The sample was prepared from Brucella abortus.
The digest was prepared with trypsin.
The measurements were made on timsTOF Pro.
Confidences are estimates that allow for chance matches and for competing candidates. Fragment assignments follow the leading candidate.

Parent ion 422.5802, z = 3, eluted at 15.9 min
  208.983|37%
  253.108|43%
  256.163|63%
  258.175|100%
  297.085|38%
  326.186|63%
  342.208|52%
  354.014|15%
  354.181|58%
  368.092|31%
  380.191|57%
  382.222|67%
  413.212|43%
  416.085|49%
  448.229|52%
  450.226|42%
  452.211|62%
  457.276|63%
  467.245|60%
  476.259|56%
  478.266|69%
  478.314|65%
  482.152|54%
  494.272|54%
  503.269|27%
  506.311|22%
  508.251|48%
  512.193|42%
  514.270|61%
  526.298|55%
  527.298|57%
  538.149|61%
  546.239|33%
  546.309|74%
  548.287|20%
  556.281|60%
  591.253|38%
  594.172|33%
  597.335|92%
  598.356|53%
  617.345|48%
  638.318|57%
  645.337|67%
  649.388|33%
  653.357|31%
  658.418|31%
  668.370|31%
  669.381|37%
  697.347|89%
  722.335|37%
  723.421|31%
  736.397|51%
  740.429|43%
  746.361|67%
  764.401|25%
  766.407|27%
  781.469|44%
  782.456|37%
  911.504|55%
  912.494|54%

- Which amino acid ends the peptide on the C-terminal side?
  Lysine (K)

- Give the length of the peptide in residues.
  Length: 11 residues.

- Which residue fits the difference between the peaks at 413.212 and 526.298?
  gap=113.086; residue=leucine or isoleucine (L/I); residue mass=113.084

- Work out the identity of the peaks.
  413.212 y3, 526.298 y4, 597.335 y5, 668.370 y6, 598.356 b5, 740.429 b7, 382.222 y7-H2O++

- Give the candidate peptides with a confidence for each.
  LNKELAALHEK (secure, 99%)

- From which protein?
  Iron compound ABC transporter, periplasmic iron (BruAb2_0553, Q578G4), residues 172 to 182.